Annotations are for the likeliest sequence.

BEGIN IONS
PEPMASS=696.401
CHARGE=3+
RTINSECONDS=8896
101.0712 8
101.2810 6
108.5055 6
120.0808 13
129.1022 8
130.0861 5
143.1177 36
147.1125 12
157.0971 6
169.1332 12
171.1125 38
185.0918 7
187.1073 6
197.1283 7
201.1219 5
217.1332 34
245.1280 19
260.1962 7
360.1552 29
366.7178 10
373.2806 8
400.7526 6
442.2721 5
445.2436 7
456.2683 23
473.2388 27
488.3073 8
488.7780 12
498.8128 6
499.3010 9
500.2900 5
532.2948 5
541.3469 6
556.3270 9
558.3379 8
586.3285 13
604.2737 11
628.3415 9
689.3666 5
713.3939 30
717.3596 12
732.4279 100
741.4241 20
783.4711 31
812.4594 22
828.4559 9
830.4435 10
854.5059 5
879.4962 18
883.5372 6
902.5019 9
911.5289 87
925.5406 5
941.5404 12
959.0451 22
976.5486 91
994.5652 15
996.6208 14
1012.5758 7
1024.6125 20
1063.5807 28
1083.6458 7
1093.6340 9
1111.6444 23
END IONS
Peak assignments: {"147.1125": "y1", "260.1962": "y2", "373.2806": "y3", "488.3073": "y4", "732.4279": "y6", "366.7178": "y6^2+", "879.4962": "y7", "976.5486": "y8", "488.7780": "y8^2+", "1063.5807": "y9", "532.2948": "y9^2+", "902.5019": "y15^2+", "959.0451": "y16^2+", "994.5652": "y17^2+", "171.1125": "b2", "541.3469": "b5", "783.4711": "b7", "911.5289": "b8", "456.2683": "b8^2+", "1024.6125": "b9", "1111.6444": "b10", "556.3270": "b10^2+", "129.1022": "y1-H2O", "130.0861": "y1-NH3", "1093.6340": "b10-H2O", "143.1177": "a2", "883.5372": "a8", "996.6208": "a9", "1083.6458": "a10", "157.0971": "int SP-CO", "185.0918": "int SP", "201.1219": "int IS", "217.1332": "int PF-CO", "245.1280": "int PF", "360.1552": "int PFD", "445.2436": "int ISPF", "473.2388": "int PFDL", "604.2737": "int PFPFD", "717.3596": "int PFPFDL", "101.0712": "Imm-Q", "120.0808": "Imm-F"}
Assignment: VAITRLEQISPFPFDLIK
P(correct): 99%
Runners-up: none
Modified residues: none; Chemical formula: C99H159N23O26; Matched intensity: 79%; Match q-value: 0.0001; Protein match: 2-oxoglutarate dehydrogenase-like, mitochondrial (OGDHL, Q9ULD0); Position in protein: 911-928; Measured neutral mass: 2086.181 Da; Order not fixed by the main ion series: T4-R5, L6-E7, P13-F14

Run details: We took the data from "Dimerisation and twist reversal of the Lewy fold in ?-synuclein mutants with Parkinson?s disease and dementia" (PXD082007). Taxonomy: Homo sapiens. Sample conditions: material: brain; extract: sarkosyl-insoluble fraction; method: label-free LC-MS/MS, Q Exactive Plus. Enzymatic digestion was performed using trypsin. The peptide ions were fragmented by HCD.